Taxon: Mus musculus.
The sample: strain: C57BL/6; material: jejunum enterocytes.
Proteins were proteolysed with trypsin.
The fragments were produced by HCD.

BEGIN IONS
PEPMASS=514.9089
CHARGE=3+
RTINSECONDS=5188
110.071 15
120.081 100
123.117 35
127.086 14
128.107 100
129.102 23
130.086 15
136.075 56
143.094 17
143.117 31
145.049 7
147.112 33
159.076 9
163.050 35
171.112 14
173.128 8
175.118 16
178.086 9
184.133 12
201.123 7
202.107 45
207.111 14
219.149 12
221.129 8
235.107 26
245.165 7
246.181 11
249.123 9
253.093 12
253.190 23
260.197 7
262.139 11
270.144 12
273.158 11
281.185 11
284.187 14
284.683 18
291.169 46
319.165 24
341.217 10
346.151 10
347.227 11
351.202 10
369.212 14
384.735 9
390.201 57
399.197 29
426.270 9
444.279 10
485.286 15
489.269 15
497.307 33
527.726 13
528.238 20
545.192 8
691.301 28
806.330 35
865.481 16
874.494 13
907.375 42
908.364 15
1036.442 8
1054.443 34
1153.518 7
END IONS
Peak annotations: y(1) 147.112, y(2) 262.139, y(3) 399.197, y(4) 528.238, y(5) 691.301, y(5)^2+ 346.151, y(6) 806.330, y(7) 907.375, y(8) 1054.443, y(8)^2+ 527.726, y(9) 1153.518, b(2) 319.165, b(3) 390.201, b(4) 489.269, y(1)-18 129.102, y(1)-17 130.086, y(8)-18 1036.442, a(1) 128.107, a(2) 291.169, int AV-28 143.117, int AV 171.112, int YA-28 207.111, int FT-28 221.129, int YA 235.107, int FT 249.123, int HD 253.093, imm. H 110.071, imm. F 120.081, imm. Y 136.075
Likeliest peptide: [+42.0106]-LYAVFTDYEHDK (fairly confident, 90%)
Modifications: acetylation on the N-terminus; Monoisotopic mass: 1541.7038 Da; Cleavages seen: 10 of 11; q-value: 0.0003; Measured neutral mass: 1541.705 Da; Residues the ladder does not order: L1-Y2